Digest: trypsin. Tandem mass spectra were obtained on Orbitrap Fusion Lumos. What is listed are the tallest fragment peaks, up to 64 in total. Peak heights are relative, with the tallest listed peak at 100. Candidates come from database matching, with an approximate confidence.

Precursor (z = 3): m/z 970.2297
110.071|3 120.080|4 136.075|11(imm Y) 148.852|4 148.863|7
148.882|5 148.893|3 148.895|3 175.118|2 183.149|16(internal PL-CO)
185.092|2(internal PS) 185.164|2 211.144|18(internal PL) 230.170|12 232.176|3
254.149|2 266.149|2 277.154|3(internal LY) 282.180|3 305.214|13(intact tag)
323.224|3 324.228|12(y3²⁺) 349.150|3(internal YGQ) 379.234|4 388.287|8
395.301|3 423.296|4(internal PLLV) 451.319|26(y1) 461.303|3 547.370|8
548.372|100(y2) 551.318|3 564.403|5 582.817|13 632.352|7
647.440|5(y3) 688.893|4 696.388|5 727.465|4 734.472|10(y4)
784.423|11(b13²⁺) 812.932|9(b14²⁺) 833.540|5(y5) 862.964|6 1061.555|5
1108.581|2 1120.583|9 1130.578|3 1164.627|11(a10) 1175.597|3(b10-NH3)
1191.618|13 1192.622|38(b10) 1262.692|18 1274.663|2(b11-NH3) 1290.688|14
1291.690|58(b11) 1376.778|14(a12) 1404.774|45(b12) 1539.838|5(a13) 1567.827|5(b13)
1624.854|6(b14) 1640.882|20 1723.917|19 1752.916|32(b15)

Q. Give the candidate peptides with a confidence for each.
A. (+304.21)-SRPSSASSGAVLYGQPLLVSVPK(+304.21) [99%]

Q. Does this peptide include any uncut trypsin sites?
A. None were missed.

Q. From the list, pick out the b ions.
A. b10, b11, b12, b13, b14 and b15.

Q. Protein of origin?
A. Ubiquitin carboxyl-terminal hydrolase 4 (Usp4, P35123), residues 589 to 611.